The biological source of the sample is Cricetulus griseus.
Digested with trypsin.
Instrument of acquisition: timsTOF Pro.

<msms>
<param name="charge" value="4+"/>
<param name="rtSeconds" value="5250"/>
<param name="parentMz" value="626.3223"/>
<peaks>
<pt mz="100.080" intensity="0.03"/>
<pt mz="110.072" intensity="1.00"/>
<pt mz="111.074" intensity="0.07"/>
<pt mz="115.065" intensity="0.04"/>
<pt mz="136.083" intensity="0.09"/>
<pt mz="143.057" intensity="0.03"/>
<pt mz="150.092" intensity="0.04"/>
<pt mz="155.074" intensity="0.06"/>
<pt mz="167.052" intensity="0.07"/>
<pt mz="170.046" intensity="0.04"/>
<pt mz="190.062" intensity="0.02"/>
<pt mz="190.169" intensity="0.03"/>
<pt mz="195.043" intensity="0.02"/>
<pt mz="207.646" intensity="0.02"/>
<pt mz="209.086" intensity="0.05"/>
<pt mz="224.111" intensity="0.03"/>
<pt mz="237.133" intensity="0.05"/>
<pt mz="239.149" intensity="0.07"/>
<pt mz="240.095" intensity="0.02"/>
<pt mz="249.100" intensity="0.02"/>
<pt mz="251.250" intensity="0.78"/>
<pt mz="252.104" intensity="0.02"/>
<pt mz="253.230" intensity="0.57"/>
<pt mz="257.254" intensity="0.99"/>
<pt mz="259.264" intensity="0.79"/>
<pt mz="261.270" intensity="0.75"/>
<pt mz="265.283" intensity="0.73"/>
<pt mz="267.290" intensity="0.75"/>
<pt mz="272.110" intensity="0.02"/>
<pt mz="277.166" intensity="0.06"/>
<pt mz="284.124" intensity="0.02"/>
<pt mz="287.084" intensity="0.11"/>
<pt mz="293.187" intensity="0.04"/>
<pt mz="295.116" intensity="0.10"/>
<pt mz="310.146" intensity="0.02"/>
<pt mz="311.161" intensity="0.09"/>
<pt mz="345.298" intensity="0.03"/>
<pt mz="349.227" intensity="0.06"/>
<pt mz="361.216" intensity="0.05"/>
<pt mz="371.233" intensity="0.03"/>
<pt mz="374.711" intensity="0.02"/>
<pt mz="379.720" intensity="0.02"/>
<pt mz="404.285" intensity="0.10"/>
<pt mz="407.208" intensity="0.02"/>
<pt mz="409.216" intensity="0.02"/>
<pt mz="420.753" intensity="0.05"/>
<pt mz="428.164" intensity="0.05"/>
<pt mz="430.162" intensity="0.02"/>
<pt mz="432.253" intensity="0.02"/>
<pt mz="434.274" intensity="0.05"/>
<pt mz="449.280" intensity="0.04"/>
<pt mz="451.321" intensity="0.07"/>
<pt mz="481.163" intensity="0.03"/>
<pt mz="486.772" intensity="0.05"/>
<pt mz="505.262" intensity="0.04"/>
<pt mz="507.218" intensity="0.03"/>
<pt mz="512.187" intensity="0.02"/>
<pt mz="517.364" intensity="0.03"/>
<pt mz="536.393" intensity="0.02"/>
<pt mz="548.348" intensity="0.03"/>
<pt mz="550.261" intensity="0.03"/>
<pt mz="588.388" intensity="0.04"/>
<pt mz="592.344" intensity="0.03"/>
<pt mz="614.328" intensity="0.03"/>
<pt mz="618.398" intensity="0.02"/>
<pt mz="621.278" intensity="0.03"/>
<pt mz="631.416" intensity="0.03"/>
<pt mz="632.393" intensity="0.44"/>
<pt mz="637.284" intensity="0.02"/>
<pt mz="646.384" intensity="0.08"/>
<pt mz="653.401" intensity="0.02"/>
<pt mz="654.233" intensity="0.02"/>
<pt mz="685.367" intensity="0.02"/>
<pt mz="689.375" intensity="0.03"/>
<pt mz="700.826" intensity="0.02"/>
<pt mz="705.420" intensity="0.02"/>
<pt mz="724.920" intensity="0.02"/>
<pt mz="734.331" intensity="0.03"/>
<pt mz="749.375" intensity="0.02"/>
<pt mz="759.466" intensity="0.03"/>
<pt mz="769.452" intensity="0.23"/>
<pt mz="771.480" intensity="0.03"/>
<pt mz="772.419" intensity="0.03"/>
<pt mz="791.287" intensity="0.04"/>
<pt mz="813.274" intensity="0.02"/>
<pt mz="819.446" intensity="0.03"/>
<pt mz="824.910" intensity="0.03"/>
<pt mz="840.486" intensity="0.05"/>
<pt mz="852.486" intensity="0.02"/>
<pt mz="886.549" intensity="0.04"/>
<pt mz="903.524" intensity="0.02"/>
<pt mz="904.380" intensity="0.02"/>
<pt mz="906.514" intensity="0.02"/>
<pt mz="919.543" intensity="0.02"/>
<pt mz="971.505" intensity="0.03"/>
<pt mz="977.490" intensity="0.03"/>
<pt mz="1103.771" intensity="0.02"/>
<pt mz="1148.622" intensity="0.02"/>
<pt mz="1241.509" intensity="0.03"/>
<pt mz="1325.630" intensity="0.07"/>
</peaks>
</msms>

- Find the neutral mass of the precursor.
  The expression (m/z − 1.00728) × 4 evaluates to 2501.260 Da.

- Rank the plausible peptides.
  {"(+304.21)-VLDHAMIGPEGTDNC(+57.02)HK(+304.21)": 0.99}

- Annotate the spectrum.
  110.072 imm H, 111.074 imm H iso1, 284.124 internal GPE, 374.711 y3 2+, 404.285 b1, 420.753 b5 2+, 451.321 y1, 517.364 b2, 588.388 y2, 632.393 b3, 700.826 y10-H2O 2+, 769.452 b4, 840.486 b5, 977.490 y5

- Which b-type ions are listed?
  b1, b2, b3, b4 and b5.

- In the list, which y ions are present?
  y1, y2, y3 and y5.